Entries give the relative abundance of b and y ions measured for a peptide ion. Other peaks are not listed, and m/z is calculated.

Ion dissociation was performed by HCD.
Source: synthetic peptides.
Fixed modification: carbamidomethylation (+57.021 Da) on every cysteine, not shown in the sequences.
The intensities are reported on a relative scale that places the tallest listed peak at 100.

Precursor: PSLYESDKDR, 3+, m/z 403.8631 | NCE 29
749.342	100 [y6]
912.406	98 [y7]
456.707	84 [y7^2+]
620.300	84 [y5]
556.765	65 [y9^2+]
175.119	59 [y1]
418.241	51 [y3]
513.249	23 [y8^2+]
533.268	22 [y4]
310.654	20 [y5^2+]
185.092	19 [b2]
290.146	19 [y2]
375.175	18 [y6^2+]
298.176	14 [b3]
461.239	4 [b4]
209.624	3 [y3^2+]
267.138	3 [y4^2+]
590.282	3 [b5]

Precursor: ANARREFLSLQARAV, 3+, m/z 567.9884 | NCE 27
744.436	100 [y7]
349.688	94 [b6^2+]
544.320	94 [y5]
643.852	65 [b11^2+]
416.262	53 [y4]
523.281	53 [b9^2+]
657.404	53 [y6]
189.123	29 [y2]
479.764	29 [b8^2+]
645.370	29 [y11^2+]
118.086	24 [y1]
285.167	24 [b5^2+]
423.222	24 [b7^2+]
579.823	24 [b10^2+]
1004.589	24 [y9]
186.087	18 [b2]
679.370	18 [b12^2+]
345.224	12 [y3]

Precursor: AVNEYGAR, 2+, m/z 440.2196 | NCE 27
709.326	100 [y6]
466.241	25 [y4]
171.113	24 [b2]
595.283	14 [y5]
303.178	11 [y3]
175.119	7 [y1]
355.167	5 [y6^2+]
285.156	3 [b3]
246.156	2 [y2]
414.198	2 [b4]
577.262	2 [b5]